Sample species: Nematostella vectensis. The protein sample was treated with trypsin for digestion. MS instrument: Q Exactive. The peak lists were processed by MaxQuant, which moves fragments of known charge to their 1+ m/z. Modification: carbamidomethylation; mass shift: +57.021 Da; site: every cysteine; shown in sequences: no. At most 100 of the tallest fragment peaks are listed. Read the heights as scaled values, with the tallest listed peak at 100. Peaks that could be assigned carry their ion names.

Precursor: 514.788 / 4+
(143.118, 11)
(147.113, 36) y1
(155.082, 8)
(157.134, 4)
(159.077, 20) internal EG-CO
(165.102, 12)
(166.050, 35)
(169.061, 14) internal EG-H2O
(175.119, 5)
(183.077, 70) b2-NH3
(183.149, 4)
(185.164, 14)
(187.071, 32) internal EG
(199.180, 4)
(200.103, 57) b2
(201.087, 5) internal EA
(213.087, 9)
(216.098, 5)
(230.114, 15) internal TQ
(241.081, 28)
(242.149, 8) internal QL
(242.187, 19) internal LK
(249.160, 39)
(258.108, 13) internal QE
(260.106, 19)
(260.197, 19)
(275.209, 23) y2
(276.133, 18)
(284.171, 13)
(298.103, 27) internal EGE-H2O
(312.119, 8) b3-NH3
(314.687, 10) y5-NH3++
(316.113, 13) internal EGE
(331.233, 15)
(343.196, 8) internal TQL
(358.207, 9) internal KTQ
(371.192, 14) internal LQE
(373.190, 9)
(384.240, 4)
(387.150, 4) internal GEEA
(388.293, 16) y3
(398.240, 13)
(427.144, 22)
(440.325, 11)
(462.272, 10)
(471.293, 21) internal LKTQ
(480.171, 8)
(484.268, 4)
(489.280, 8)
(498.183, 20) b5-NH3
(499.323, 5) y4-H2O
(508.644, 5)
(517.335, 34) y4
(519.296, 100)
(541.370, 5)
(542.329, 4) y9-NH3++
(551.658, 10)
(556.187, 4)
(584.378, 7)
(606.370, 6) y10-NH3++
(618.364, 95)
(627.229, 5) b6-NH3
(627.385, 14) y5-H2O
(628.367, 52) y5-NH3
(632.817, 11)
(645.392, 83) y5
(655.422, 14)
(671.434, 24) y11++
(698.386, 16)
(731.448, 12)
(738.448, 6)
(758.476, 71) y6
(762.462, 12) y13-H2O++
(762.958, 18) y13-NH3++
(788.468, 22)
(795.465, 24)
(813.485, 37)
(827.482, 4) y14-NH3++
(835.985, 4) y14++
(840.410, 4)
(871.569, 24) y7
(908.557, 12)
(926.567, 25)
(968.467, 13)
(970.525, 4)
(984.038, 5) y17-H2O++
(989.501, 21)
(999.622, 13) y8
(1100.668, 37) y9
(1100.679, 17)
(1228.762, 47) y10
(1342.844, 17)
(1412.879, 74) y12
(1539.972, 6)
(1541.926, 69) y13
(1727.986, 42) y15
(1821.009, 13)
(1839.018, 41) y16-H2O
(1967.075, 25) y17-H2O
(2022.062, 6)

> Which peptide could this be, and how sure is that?
AQEGEEALKTQLLQELKK
Match probability: 99%

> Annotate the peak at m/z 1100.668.
At m/z 1100.668 the ion is y9, which denotes the last 9 residues (TQLLQELKK), charge 1+.

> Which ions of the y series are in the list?
y1, y2, y3, y4, y5, y6, y7, y8, y9, y10, y11, y12, y13, y14 and y15.

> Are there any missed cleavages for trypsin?
2, located after K9 and K17.